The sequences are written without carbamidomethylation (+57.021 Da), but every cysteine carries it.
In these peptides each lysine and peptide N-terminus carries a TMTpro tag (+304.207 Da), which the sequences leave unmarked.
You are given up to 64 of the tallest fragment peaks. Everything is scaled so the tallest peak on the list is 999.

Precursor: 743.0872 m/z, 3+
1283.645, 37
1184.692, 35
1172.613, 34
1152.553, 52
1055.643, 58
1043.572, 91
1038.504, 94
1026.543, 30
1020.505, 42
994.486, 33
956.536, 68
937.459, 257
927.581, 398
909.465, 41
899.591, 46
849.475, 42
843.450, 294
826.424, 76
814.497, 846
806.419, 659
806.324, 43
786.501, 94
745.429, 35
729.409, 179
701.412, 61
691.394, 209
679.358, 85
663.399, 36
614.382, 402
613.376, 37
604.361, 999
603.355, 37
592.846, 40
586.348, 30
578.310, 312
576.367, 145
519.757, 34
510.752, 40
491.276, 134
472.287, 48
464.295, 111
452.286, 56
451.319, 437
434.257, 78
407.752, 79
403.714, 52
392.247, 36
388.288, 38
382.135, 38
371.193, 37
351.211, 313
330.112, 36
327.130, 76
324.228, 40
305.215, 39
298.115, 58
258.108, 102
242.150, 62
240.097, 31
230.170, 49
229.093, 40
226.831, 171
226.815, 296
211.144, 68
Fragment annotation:
- 604.36: b3
- 814.50: b5
- 451.32: y1
- 614.38: y2
- 927.58: b6
- 843.45: y4
- 729.41: y3
- 576.37: a3
- 491.28: b2
- 258.11: internal QE
- 786.50: a5
- 1043.57: y6
- 434.26: b1
- 826.42: y4-NH3
- 211.14: internal LP
- 956.54: y5
- 242.15: internal LQ
- 701.41: b4
- 1055.64: b7
- 452.29: internal PLLQ
- 899.59: a6
- 324.23: internal LPL
- 305.22: intact tag
- 371.19: internal LQE
- 1283.65: y8-NH3
- 1184.69: b8
- 1172.61: y7
- 240.10: internal QE-H2O
- 586.35: b3-H2O
- 1026.54: y6-NH3
Likeliest peptide: EGLPLLQESLNDYK, 99%
Molecular formula: C88[13C]14H165N19[15N]4O31 | Calculated monoisotopic mass: 2226.2393 Da | Precursor error: +0.2 ppm | Intensity explained: 58% | Bond coverage: 13 of 13 | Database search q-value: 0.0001 | Neutral mass: 2226.240 Da | Order not shown by the fragments: none

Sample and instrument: Sample organism: Bdellovibrio bacteriovorus HD100. Conditions of this sample: strain: HD100 and K-12 MG1655; material: cell pellet; genotype: wild type; medium: Ca/HEPES buffer. Digestion enzyme: trypsin. Measurements were performed with Orbitrap Fusion Lumos as the instrument.